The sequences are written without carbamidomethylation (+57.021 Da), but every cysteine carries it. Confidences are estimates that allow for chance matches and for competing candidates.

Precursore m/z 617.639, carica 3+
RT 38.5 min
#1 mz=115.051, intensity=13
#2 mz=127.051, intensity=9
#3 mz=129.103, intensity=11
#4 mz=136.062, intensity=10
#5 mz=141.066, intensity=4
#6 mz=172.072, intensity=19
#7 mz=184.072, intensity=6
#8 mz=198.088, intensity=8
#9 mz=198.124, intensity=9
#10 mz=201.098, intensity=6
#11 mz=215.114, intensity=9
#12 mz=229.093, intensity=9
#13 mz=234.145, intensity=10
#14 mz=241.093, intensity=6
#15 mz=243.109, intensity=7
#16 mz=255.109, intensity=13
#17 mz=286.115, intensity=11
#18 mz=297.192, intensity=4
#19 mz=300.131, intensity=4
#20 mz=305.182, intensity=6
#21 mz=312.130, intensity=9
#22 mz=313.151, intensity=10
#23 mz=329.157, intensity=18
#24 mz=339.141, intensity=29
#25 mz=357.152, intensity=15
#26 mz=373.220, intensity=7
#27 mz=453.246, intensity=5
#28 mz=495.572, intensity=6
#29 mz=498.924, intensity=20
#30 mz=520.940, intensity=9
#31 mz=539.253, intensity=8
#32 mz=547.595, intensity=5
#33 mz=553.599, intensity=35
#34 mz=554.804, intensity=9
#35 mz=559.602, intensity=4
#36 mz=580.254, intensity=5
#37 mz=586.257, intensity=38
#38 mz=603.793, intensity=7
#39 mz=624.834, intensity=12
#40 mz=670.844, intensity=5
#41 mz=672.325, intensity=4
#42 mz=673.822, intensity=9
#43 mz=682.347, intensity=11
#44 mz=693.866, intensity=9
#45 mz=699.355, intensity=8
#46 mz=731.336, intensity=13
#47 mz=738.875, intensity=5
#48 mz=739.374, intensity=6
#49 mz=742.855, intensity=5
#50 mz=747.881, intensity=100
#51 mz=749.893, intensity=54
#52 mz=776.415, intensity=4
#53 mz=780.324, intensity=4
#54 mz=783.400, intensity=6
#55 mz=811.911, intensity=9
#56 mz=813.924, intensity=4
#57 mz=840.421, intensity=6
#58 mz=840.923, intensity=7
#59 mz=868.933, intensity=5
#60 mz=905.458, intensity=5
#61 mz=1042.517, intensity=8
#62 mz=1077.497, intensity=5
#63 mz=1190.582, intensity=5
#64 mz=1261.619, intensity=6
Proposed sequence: GGGGGAPGGLQHETQELASK
Match confidence: very high
Mods: none
Intensity explained: 46%
Bond coverage: 12 of 19
Species: Homo sapiens
Neutral mass: 1849.895 Da
Marked peaks: 115.051 is b_2, 129.103 is y_1-H2O, 172.072 is b_3, 201.098 is a_4, 229.093 is b_4, 234.145 is y_2, 243.109 is GGGA internal, 286.115 is b_5, 305.182 is y_3, 329.157 is a_6, 339.141 is b_6-H2O, 357.152 is b_6, 453.246 is PGGLQ internal, 670.844 is y_12++, 699.355 is y_13++, 738.875 is y_14-H2O++, 739.374 is y_14-NH3++, 747.881 is y_14++, 776.415 is y_7, 783.400 is y_15++, 811.911 is y_16++, 840.421 is y_17++, 840.923 is y_17++ iso1, 868.933 is y_18++, 905.458 is y_8, 1042.517 is y_9

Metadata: Sample source (organism): Homo sapiens. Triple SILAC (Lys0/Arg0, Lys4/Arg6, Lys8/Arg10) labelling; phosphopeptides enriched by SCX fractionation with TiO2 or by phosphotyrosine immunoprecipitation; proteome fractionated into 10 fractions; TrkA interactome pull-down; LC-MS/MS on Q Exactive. Conditions of this sample: strain: SH-SY5Y; material: cells; genotype: tetracycline-inducible TrkA expression, induced; treatment: NGF with and without cycloheximide, unstimulated control (SILAC mix); method: Q Exactive, triple SILAC labelling; extract: phosphopeptides, SCX fractionation and TiO2 enrichment; silac time points: 0 min, 120 min, 120 min with cycloheximide; fraction: SCX S03_S04_S05_S06. Ion dissociation was performed by HCD.